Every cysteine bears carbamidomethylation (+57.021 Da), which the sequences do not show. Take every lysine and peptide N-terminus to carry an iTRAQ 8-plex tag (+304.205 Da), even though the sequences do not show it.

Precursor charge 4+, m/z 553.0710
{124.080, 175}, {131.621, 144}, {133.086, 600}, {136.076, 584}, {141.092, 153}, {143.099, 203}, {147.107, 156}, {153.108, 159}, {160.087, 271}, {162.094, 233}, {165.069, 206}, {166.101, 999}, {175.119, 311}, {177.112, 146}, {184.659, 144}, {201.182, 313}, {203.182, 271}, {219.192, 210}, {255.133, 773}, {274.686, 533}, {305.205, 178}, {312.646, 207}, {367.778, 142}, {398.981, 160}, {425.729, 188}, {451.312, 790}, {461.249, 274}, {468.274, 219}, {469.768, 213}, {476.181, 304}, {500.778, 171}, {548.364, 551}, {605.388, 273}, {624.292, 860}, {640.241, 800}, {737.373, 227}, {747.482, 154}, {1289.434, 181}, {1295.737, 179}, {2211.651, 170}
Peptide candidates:
* GM[Oxidation]DLLAEAVAVTLGPK	0.90
Modifications: oxidation on M2; Formula: C84[13C]14H169N23[15N]2O29S; Matched intensity: 25%; Measured neutral mass: 2208.255 Da
Interpreted peaks: {"y1": 451.312, "y2": 548.364, "y2²⁺": 274.686, "y3": 605.388, "b3": 624.292, "b4": 737.373}

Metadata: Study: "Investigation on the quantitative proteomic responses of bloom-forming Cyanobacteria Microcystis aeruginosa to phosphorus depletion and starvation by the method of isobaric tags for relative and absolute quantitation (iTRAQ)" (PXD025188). Biological source: Microcystis aeruginosa. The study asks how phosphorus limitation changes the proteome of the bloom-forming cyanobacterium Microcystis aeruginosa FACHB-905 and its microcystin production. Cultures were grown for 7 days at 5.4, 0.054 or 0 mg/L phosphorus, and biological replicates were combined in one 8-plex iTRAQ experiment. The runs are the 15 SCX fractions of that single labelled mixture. The sample: strain: FACHB-905; material: cells; medium: BG-11 with varied phosphorus; time: 7 days; mixed conditions: phosphorus 5.4 mg/L (2 replicates), 0.054 mg/L (3 replicates), 0 mg/L (3 replicates); fraction: SCX fraction 8. Enzyme: trypsin. Instrument: Q Exactive HF, HCD.